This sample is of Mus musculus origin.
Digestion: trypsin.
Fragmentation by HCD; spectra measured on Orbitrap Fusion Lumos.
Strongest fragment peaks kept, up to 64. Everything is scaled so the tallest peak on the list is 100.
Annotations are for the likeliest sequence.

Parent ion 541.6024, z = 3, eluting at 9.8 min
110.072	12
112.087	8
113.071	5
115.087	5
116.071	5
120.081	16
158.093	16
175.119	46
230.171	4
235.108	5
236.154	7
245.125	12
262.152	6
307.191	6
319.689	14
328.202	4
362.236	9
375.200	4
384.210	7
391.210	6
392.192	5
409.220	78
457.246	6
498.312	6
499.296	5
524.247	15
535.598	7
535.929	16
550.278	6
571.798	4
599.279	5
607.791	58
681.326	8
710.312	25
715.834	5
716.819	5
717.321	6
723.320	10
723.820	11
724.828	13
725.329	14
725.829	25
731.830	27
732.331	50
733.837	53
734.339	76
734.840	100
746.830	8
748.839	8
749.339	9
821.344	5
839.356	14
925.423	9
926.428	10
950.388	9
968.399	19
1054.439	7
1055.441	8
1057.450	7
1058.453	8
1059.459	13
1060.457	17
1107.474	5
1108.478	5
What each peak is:
m/z 175.119: y1 +R
m/z 262.152: y2 +S
m/z 409.220: y3 +F
m/z 524.247: y4 +D
m/z 710.312: y6 +GE
m/z 839.356: y7 +E
m/z 968.399: y8 +E
m/z 362.236: b1 +(+304.21)-G
m/z 499.296: b2 +H
m/z 328.202: b3^2+ +R
m/z 457.246: b5^2+ +EE
m/z 550.278: b7^2+ +GE
m/z 607.791: b8^2+ +D
m/z 681.326: b9^2+ +F
m/z 158.093: y1-NH3
m/z 245.125: y2-NH3
m/z 391.210: y3-H2O
m/z 392.192: y3-NH3
m/z 821.344: y7-H2O
m/z 950.388: y8-H2O
m/z 1107.474: y9-NH3
m/z 319.689: b3-NH3^2+
m/z 384.210: b4-NH3^2+
m/z 599.279: b8-NH3^2+
m/z 715.834: b10-H2O^2+
m/z 535.598: precursor-H2O^3+
m/z 535.929: precursor-NH3^3+
m/z 235.108: internal-FS
m/z 110.072: imm. H
m/z 112.087: imm. R-NH3
m/z 120.081: imm. F
m/z 1108.478: y9-NH3 M+1
Possible peptides:
1. (+304.21)-GHREEGEDFSR (prob. 0.99)
Precursor error: +5.2 ppm
Bonds covered: 9 of 10
Source protein: Histidine rich calcium binding protein (Hrc, G5E8J6)
Taxon: Mus musculus
Precursor neutral mass: 1621.785 Da
Residues the ladder does not order: G6-E7